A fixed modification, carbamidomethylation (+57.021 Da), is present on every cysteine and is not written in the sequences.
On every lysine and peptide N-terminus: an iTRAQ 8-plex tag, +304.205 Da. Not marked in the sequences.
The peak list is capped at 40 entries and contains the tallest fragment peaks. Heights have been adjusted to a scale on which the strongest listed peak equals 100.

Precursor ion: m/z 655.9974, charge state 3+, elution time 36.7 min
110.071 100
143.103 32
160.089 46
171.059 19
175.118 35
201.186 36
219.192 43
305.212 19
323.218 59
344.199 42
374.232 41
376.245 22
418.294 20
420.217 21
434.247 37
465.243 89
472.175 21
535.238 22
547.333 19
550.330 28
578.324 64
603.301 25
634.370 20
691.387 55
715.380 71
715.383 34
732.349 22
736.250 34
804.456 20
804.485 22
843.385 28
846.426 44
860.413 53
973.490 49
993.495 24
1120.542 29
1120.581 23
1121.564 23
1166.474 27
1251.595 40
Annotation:
175.118	y1
603.301	y5
732.349	y6
860.413	y7
973.490	y8
1120.581	y9
1251.595	y10
465.243	b1
578.324	b2
715.383	b3
846.426	b4
993.495	b5
843.385	y7-NH3
550.330	a2
110.071	Imm-H
305.212	intact tag
Likeliest peptide: CLHMFLQEEAIDR
Certainty: very high
Other contenders: nothing close
Mods: only the fixed ones | Monoisotopic mass: 1964.9755 Da | Mass error: -2.6 ppm | Backbone bonds with an ion: 9 of 12 | Species: Mus musculus | Neutral mass: 1964.970 Da | Order not shown by the fragments: E9-D12

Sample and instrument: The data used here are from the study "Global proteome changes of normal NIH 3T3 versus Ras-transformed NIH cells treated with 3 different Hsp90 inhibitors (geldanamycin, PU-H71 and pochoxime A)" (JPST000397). organism=Mus musculus. Recorded for this sample: material: cultured fibroblast cells; time: 24 h treatment; medium: DMEM with 10% fetal bovine serum; mixed in run: normal NIH-3T3 and Ras-transformed NIH-3T3 cells treated with vehicle (DMSO), geldanamycin, PU-H71 or pochoxime A. Proteins were digested with trypsin. The mass spectrometer used for acquisition was TripleTOF 5600.